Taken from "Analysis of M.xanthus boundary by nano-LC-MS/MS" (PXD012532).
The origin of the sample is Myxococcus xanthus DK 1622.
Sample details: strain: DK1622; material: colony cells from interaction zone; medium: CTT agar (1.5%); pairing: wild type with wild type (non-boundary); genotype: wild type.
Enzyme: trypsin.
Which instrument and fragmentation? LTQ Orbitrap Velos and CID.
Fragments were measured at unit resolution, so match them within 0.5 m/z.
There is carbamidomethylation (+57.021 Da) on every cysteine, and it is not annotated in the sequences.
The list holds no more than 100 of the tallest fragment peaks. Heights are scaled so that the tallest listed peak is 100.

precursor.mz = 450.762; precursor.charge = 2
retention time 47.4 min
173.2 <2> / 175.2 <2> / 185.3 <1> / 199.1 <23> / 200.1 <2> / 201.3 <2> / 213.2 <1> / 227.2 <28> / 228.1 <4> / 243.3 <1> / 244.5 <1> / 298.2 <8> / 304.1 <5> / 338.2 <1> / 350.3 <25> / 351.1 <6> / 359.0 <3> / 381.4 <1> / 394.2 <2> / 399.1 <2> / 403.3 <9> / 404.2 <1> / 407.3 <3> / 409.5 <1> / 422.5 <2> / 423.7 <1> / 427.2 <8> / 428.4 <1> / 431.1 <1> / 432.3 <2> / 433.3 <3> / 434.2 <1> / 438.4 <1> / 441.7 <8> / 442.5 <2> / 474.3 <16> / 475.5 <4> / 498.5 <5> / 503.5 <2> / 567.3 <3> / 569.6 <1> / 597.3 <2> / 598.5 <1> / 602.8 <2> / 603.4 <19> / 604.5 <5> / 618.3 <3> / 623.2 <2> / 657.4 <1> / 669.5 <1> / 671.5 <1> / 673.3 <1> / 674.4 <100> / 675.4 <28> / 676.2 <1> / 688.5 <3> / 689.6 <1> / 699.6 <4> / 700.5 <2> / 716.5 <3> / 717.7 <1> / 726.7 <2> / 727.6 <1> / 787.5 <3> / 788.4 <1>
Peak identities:
- y_2 +ER, 304.1
- y_3 +V, 403.3
- y_4 +A, 474.3
- y_5 +E, 603.4
- y_6 +A, 674.4
- y_7 +L, 787.5
- b_2 +LL, 227.2
- b_3 +A, 298.2
- b_4 +E, 427.2
- b_5 +A, 498.5
- b_6 +V, 597.3
- a_2, 199.1
- y_3 iso1, 404.2
- b_6 iso1, 598.5
- y_5 iso1, 604.5
- y_6 iso1, 675.4
- y_7 iso1, 788.4
Plausible peptides:
- LLAEAVER - 99%
Modifications: none | Chemical formula: C39H69N11O13 | Monoisotopic mass: 899.5076 Da | Explained intensity: 68% | Bond coverage: 6 of 7 | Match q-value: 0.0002 | Source protein: Phenylalanine--tRNA ligase alpha subunit (pheS, Q1D6E0) | Protein positions: 71-78 | Measured neutral mass: 899.509 Da | Stretches of unproven order: E7-R8